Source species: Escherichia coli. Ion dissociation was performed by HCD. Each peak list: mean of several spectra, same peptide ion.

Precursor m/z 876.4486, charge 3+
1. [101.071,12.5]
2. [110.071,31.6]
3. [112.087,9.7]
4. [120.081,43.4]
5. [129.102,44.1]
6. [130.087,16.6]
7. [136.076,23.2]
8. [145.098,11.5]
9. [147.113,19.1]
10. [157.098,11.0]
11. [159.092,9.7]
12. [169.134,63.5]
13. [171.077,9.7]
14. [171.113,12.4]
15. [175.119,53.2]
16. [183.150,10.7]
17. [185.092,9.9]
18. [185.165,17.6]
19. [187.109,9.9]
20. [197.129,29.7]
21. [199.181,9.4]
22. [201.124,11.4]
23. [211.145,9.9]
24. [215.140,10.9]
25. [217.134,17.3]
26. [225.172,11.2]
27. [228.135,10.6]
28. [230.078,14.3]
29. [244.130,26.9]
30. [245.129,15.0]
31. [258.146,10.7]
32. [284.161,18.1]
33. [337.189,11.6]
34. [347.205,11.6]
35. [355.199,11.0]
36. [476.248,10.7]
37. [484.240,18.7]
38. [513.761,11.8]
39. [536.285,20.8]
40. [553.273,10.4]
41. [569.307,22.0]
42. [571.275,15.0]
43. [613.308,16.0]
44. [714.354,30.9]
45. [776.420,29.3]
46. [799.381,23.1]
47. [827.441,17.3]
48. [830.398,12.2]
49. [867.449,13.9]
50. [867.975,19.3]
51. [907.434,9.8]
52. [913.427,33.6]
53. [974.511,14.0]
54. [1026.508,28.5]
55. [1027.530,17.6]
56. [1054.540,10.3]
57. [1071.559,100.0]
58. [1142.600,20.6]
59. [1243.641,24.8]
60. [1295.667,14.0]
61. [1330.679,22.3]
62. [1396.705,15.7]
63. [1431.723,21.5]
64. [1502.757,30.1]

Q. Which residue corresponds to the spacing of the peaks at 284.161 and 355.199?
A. That is a gap of 71.038, so it matches alanine (A) (residue mass 71.037).

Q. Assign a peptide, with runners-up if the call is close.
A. PVSAESLDNLVATSTAPFITHETAR (confident)

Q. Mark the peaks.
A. 110.071 -> imm. H; 112.087 -> imm. R-NH3; 120.081 -> imm. F; 169.134 -> a2; 171.113 -> internal-VA; 175.119 -> y1; 187.109 -> internal-VS; 197.129 -> b2; 201.124 -> internal-SL; 215.140 -> internal-IT; 217.134 -> internal-PF-CO; 228.135 -> internal-NL; 230.078 -> internal-DN; 245.129 -> internal-PF; 258.146 -> internal-VSA; 284.161 -> b3; 337.189 -> b4-H2O; 347.205 -> y3; 355.199 -> b4; 476.248 -> y4; 484.240 -> b5; 536.285 -> y9 2+; 571.275 -> b6; 613.308 -> y5; 714.354 -> y6; 799.381 -> b8; 827.441 -> y7; 913.427 -> b9; 974.511 -> y8; 1026.508 -> b10; 1054.540 -> y9-NH3; 1071.559 -> y9; 1142.600 -> y10; 1243.641 -> y11; 1330.679 -> y12; 1431.723 -> y13; 1502.757 -> y14